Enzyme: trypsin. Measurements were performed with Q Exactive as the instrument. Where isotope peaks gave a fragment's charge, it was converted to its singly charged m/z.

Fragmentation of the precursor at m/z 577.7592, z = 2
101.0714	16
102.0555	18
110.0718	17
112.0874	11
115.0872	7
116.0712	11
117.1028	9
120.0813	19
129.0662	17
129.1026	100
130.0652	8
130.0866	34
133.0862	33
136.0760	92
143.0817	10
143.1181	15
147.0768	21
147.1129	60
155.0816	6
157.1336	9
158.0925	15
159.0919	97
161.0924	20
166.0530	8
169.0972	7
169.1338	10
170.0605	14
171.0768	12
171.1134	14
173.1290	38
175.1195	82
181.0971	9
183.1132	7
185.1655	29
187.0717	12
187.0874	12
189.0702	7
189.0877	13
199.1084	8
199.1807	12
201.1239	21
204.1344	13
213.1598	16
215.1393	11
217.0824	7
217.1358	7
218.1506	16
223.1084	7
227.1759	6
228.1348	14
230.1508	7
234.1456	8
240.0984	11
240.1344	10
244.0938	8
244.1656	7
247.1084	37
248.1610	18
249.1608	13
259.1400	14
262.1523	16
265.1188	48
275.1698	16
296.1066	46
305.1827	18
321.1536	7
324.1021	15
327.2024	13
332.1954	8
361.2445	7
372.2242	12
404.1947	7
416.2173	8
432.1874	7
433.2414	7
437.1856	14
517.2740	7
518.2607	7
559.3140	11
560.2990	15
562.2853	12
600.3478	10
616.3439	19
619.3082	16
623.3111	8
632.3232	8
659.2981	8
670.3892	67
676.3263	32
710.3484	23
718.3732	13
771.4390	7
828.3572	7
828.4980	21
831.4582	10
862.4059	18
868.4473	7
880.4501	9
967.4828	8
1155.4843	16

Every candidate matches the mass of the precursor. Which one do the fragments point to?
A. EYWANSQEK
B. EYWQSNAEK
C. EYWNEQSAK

Answer: C (EYWNEQSAK). Compare the matched b and y ions: 3 for A, 3 for B and 7 for C.

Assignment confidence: 0.99
Peak assignments: y1 (147.1129), y2 (218.1506), y3 (305.1827), y4 (433.2414), y5 (562.2853), y6 (676.3263), y7 (862.4059), y1-H2O (129.1026), y1-NH3 (130.0866), y2-NH3 (201.1239), y4-NH3 (416.2173), y6-NH3 (659.2981), a1 (102.0555), a2 (265.1188), imm. Q (101.0714), imm. Y (136.0760), imm. W (159.0919)